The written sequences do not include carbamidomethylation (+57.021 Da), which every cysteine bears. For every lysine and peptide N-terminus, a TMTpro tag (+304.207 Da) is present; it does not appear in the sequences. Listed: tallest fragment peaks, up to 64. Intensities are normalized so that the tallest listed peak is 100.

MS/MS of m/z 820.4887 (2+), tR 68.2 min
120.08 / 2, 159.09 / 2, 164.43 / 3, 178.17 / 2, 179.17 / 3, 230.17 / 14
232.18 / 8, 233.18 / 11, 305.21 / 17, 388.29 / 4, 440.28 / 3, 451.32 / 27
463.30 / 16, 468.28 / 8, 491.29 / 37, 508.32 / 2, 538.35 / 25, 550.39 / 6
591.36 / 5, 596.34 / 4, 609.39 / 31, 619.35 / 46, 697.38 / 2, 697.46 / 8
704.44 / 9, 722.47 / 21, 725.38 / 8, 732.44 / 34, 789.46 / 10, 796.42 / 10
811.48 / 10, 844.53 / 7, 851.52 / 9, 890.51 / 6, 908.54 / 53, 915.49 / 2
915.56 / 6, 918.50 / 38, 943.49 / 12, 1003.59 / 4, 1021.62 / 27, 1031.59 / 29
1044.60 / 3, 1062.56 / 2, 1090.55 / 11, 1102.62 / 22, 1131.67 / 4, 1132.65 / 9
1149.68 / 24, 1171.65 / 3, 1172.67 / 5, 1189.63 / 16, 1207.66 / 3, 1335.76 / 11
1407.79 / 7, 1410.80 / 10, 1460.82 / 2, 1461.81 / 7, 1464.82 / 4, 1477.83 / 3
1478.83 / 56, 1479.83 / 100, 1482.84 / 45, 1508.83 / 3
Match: WQIGEIASK
Probability correct: 0.99
Next best: none in contention
Modifications: only the fixed ones
Mass error: +2.3 ppm
Bonds covered: 8 of 8
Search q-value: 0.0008
Protein match: Protein SCAI (Scai, Q8C8N2)
Residues: 121-129
Measured neutral mass: 1638.963 Da
Order not shown by the fragments: none
Identified fragments: y1 +K 451.32 | y2 +S 538.35 | y3 +A 609.39 | y4 +I 722.47 | y5 +E 851.52 | y6 +G 908.54 | y7 +I 1021.62 | y8 +Q 1149.68 | b1 +W 491.29 | b2 +Q 619.35 | b3 +I 732.44 | b4 +G 789.46 | b5 +E 918.50 | b6 +I 1031.59 | b7 +A 1102.62 | y8-H2O 1131.67 | y8-NH3 1132.65 | b8-H2O 1171.65 | a1 463.30 | a2 591.36 | a3 704.44 | a5 890.51 | a6 1003.59 | p-H2O++ 811.48 | imm(W) 159.09 | cleaved tag 305.21

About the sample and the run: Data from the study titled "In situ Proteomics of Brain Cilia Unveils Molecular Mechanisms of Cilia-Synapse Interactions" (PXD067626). Origin (species): Mus musculus. enzyme=trypsin. Peptides were fragmented with HCD.